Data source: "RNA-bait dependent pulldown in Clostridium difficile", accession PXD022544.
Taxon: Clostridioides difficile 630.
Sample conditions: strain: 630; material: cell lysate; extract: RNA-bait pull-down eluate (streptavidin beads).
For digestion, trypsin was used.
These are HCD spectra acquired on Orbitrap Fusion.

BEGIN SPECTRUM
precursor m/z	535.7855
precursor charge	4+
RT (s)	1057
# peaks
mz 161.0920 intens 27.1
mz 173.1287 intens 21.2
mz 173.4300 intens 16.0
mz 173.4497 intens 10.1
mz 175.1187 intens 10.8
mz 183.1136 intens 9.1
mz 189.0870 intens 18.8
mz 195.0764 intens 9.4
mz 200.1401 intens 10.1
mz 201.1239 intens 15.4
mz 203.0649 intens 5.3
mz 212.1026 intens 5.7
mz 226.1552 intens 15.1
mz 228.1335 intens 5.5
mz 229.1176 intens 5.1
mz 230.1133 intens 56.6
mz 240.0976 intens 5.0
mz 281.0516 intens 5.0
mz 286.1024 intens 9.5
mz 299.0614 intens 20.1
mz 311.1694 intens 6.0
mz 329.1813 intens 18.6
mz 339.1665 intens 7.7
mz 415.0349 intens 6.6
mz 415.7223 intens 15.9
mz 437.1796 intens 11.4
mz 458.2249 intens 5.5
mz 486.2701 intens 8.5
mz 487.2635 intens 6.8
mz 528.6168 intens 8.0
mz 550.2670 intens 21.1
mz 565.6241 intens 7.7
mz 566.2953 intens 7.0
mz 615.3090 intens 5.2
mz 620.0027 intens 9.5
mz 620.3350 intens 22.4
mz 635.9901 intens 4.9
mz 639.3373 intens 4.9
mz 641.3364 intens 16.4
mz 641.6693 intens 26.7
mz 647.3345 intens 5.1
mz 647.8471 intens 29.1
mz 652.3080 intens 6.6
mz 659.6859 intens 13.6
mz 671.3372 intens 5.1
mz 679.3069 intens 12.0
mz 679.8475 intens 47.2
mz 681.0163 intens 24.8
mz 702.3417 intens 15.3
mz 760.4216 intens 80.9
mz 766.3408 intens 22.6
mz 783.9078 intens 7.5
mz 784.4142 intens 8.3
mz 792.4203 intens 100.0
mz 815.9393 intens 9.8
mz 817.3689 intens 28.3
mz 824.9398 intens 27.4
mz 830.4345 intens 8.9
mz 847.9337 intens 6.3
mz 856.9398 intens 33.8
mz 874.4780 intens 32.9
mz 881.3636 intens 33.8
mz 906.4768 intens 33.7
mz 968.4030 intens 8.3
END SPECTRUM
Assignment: VTQVEPKPRPVQETQM[+15.9949]TR (0.99)
Error: +1.1 ppm | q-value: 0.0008 | Observed mass: 2139.113 Da | Order not shown by the fragments: P6-K7, P8-E13, T14-Q15, M16-T17
Annotated peaks: a2 (173.13), y1 (175.12), b2-H2O (183.11), b2 (201.12), y3++ (212.10), b3-H2O (311.17), b3 (329.18), internal TQVE (458.22), y4-CH4SO (487.26), y13+++ (528.62), y16+++ (647.33), y11-CH4SO++ (647.85), y5 (652.31), y11-NH3++ (671.34), y11++ (679.85), y17+++ (681.02), y13-CH4SO++ (760.42), y13-NH3++ (783.91), y13-NH3++ isotope (784.41), y13++ (792.42), y14-CH4SO++ (824.94), y14-H2O++ (847.93), y14++ (856.94), y15-CH4SO++ (874.48), y15++ (906.48)
Apparently also in the isolation window: TSDSELM[+15.9949]DR (2+, m/z 535.23): b2 (189.09), y3 (437.18), y4 (550.27), y5 (679.31), y6 (766.34), y7 (881.36), y8 (968.40)